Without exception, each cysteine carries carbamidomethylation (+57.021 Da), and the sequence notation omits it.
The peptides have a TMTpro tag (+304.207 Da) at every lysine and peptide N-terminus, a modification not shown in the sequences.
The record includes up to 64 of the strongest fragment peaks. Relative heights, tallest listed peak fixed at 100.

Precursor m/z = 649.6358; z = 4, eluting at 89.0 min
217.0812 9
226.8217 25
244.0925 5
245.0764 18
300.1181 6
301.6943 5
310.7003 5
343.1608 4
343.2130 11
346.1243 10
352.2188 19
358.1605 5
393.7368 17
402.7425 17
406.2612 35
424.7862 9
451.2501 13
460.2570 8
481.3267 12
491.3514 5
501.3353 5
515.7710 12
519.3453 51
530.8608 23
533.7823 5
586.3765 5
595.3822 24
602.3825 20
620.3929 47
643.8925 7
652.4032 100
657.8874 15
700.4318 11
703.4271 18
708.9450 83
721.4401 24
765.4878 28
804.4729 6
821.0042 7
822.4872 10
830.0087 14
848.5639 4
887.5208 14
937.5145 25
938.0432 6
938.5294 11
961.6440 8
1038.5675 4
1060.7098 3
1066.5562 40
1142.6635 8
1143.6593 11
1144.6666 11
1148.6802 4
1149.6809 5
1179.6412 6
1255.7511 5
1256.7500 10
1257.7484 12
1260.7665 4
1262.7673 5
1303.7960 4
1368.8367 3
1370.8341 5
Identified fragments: 848.5639 y4; 424.7862 y4^2; 961.6440 y5 +I; 481.3267 y5^2; 1060.7098 y6 +V; 530.8608 y6^2; 595.3822 y7^2 +E; 1303.7960 y8 +N; 652.4032 y8^2; 708.9450 y9^2 +L; 765.4878 y10^2 +L; 830.0087 y11^2 +E; 887.5208 y12^2 +D; 938.0432 y13^2 +T; 406.2612 b1 +T; 519.3453 b2 +I; 620.3929 b3 +T; 721.4401 b4 +T; 822.4872 b5 +T; 937.5145 b6 +D; 1066.5562 b7 +E; 1179.6412 b8 +L; 586.3765 y7-H2O^2; 643.8925 y8-NH3^2; 700.4318 y9-NH3^2; 821.0042 y11-H2O^2; 501.3353 b2-H2O; 602.3825 b3-H2O; 703.4271 b4-H2O; 804.4729 b5-H2O; 491.3514 a2; 1038.5675 a7; 217.0812 int TD; 244.0925 int NE; 245.0764 int DE; 343.1608 int NEV; 346.1243 int TDE; 358.1605 int DEL
Proposed peptide: TITTTDELLNEVIQLKR, 0.99
Mods: only the fixed ones; Formula: C102[13C]14H201N25[15N]4O36; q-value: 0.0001; From protein: Flagellar hook protein FlgE (flgE, Q6MHY9); Location: 411-427; Taxon: Bdellovibrio bacteriovorus; Neutral mass: 2594.514 Da; Order not shown by the fragments: Q14-R17

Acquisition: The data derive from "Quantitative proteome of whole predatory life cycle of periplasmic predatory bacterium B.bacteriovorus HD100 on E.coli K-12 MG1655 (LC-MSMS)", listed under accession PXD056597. Sampled organism(s): Bdellovibrio bacteriovorus HD100. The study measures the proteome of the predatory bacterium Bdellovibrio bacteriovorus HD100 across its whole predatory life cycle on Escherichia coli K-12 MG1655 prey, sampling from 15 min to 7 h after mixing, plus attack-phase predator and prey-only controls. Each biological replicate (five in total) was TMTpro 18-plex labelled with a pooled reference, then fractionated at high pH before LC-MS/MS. Proteolysis was carried out with trypsin. Data acquired on Orbitrap Fusion Lumos.